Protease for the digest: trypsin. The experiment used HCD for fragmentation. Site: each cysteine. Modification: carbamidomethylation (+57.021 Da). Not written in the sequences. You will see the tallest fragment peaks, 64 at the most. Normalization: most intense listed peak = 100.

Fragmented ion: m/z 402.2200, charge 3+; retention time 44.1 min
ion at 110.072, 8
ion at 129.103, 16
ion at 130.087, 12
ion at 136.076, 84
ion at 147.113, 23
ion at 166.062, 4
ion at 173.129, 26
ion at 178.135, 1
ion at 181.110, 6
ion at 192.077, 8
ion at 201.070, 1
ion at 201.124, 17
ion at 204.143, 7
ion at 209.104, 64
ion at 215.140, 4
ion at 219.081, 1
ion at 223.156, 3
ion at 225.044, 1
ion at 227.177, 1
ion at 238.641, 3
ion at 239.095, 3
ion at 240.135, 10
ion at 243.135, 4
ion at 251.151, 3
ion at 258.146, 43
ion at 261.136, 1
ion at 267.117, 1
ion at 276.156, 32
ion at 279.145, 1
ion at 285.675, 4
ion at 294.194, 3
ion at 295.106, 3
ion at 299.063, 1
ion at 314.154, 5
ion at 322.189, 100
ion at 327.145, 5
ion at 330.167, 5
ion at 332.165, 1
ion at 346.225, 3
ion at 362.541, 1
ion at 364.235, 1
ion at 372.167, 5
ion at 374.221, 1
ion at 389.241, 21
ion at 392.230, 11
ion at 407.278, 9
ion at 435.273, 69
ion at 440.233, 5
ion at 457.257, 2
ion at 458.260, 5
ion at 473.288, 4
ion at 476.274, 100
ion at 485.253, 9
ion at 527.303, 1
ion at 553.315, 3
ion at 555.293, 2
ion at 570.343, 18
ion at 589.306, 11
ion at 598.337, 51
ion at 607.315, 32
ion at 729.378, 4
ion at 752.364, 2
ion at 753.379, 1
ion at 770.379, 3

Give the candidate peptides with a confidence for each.
AHILYMSLEK
How sure: almost certain, 99%

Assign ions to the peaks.
* 147.113 = y1
* 276.156 = y2
* 389.241 = y3
* 476.274 = y4
* 238.641 = y4^2+
* 607.315 = y5
* 770.379 = y6
* 209.104 = b2
* 322.189 = b3
* 435.273 = b4
* 598.337 = b5
* 729.378 = b6
* 129.103 = y1-H2O
* 130.087 = y1-NH3
* 258.146 = y2-H2O
* 458.260 = y4-H2O
* 589.306 = y5-H2O
* 752.364 = y6-H2O
* 181.110 = a2
* 294.194 = a3
* 407.278 = a4
* 570.343 = a5
* 173.129 = internal SL-CO
* 201.070 = internal MS-H2O
* 201.124 = internal SL
* 215.140 = internal LE-CO
* 219.081 = internal MS
* 223.156 = internal HI-CO
* 227.177 = internal IL
* 243.135 = internal LE
* 251.151 = internal HI
* 314.154 = internal MSL-H2O
* 330.167 = internal SLE
* 332.165 = internal MSL
* 364.235 = internal HIL
* 527.303 = internal HILY
* 110.072 = imm. H
* 136.076 = imm. Y

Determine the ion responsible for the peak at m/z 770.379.
m/z 770.379 is identified as y6, representing the last 6 residues (YMSLEK), charge 1+.